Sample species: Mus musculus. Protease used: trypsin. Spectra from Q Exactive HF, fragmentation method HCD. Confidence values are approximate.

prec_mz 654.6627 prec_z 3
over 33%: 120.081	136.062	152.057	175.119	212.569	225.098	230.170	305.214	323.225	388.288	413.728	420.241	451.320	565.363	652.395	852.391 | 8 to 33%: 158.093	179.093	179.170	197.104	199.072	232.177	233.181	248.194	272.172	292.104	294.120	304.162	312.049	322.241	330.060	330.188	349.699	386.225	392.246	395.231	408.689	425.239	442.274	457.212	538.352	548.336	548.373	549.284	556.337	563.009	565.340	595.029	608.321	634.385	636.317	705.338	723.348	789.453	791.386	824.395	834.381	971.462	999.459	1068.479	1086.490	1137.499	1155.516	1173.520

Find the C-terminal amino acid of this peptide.
K, lysine.

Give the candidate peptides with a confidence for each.
(+304.21)-DESSEFSSHSNK(+304.21)
Posterior probability: 99%
Alternatives: none in contention

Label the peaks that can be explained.
120.081  immonium F
197.104  int. SH-CO
225.098  int. SH
305.214  whole tag
386.225  y4-H2O++
392.246  a1
395.231  y4++
420.241  b1
451.320  y1
548.336  y2-NH3
549.284  b2
565.363  y2
608.321  a3
634.385  y3-H2O
636.317  b3
652.395  y3
705.338  b4-H2O
723.348  b4
789.453  y4
824.395  a5
834.381  b5-H2O
852.391  b5
971.462  a6
999.459  b6
1068.479  b7-H2O
1086.490  b7
1155.516  b8-H2O
1173.520  b8

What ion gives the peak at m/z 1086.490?
Peak at m/z 1086.490, assigned b7: the first 7 residues (DESSEFS), charge 1+.

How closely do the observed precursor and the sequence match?
The calculated m/z comes out at 654.6614, for an error of +2.0 ppm.

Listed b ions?
b1, b2, b3, b4, b5, b6, b7 and b8.